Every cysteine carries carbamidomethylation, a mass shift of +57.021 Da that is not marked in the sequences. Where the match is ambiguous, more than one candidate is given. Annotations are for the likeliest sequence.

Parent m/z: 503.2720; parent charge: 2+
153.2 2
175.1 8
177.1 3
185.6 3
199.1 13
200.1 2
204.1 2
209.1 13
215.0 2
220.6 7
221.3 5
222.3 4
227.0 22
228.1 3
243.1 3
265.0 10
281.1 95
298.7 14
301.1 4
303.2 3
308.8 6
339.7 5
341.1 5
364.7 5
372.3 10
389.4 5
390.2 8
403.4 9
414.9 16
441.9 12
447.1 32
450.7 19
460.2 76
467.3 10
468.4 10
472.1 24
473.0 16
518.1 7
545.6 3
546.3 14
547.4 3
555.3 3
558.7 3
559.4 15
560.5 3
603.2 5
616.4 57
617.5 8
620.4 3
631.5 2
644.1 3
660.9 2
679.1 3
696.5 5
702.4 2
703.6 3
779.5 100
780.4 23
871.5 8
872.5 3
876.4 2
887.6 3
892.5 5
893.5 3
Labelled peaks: 175.1 is y1 | 403.4 is y3 | 460.2 is y4 | 559.4 is y5 | 616.4 is y6 | 779.5 is y7 | 227.0 is b2 | 390.2 is b3 | 447.1 is b4 | 546.3 is b5 | 603.2 is b6 | 702.4 is b7 | 209.1 is b2-H2O | 372.3 is b3-H2O | 199.1 is a2 | 547.4 is b5 M+1 | 560.5 is y5 M+1 | 617.5 is y6 M+1 | 780.4 is y7 M+1
Peptide matches:
1) (+26)-ISYGVGVER (0.85)
Modifications: an acetaldehyde adduct on the N-terminus | Mass error: +0.3 ppm | Cleavages seen: 7 of 8 | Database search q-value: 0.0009 | Source protein: Large ribosomal subunit protein bL19 (rplS, O31742) | Residues: 64-72 | Species: Bacillus subtilis | Observed mass: 1004.529 Da | Order not shown by the fragments: I1-S2

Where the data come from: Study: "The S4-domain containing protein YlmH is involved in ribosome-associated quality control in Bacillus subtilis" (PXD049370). Organism: Bacillus subtilis subsp. subtilis str. 168. The study looks for new ribosome rescue factors in Bacillus subtilis and identifies YlmH as a ribosome-associated quality control factor. Proteomics of anti-FLAG pull-downs (YlmH-FLAG, other tagged proteins and an untagged control) confirmed that YlmH co-purifies with 50S ribosomal subunit proteins. The sample: strain: 168; material: cells; medium: LB; extract: anti-FLAG affinity pull-down, in-gel tryptic digest. Proteins were subjected to digestion with trypsin. MS used: Q Exactive Plus. Fragments were measured at unit resolution, so match them within 0.5 m/z.